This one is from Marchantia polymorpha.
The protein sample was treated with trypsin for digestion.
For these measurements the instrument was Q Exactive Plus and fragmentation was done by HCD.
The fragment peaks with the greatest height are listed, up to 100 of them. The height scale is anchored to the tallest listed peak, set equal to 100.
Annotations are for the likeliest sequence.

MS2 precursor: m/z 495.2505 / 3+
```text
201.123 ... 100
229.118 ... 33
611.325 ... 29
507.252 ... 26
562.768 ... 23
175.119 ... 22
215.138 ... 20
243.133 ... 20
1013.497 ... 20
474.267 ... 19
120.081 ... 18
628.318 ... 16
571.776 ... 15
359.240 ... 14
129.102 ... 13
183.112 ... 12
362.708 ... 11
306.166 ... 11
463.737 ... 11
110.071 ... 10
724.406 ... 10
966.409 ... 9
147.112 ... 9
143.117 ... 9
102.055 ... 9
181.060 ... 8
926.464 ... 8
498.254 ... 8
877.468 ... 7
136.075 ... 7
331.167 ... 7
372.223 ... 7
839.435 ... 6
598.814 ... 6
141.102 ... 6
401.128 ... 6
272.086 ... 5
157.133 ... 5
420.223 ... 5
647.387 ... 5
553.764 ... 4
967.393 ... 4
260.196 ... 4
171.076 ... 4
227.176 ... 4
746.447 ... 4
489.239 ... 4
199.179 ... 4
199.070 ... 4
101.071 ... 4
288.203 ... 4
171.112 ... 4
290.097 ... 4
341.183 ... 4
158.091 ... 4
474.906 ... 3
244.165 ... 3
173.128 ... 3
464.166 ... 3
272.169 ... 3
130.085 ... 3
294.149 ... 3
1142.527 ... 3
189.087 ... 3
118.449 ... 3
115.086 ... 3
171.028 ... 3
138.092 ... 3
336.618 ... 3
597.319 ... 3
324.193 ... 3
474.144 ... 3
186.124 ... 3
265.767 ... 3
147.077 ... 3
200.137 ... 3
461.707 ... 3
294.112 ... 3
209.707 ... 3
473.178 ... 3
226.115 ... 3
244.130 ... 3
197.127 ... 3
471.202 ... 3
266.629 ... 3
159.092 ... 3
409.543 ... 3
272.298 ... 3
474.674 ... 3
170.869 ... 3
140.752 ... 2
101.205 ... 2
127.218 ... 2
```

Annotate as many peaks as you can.
102.055 -> imm E, 110.071 -> imm H, 158.091 -> y1-17, 175.119 -> y1, 199.179 -> int(LL-28), 201.123 -> a2, 215.138 -> int(LE-28), 227.176 -> int(LL), 229.118 -> b2, 243.133 -> int(LE), 272.086 -> int(SSD-18), 288.203 -> y2, 290.097 -> int(SSD), 306.166 -> y5^2, 324.193 -> b3-18, 359.240 -> y3, 362.708 -> y6^2, 420.223 -> y7^2, 463.737 -> y8^2, 474.267 -> y4, 507.252 -> y9^2, 562.768 -> y10-18^2, 571.776 -> y10^2, 611.325 -> y5, 628.318 -> y11^2, 724.406 -> y6, 839.435 -> y7, 926.464 -> y8, 1013.497 -> y9

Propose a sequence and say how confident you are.
1. DLLESSDIHDALR (near certain, 99%)

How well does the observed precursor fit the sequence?
-1.2 ppm, based on a calculated m/z of 495.2511.

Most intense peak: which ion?
The ion a2 gives the peak at m/z 201.123; it corresponds to the first 2 residues (DL), charge 1+, minus CO.

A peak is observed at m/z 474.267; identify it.
The m/z 474.267 peak is y4, meaning the last 4 residues (DALR), charge 1+.

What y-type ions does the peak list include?
y1, y2, y3, y4, y5, y6, y7, y8, y9, y10 and y11.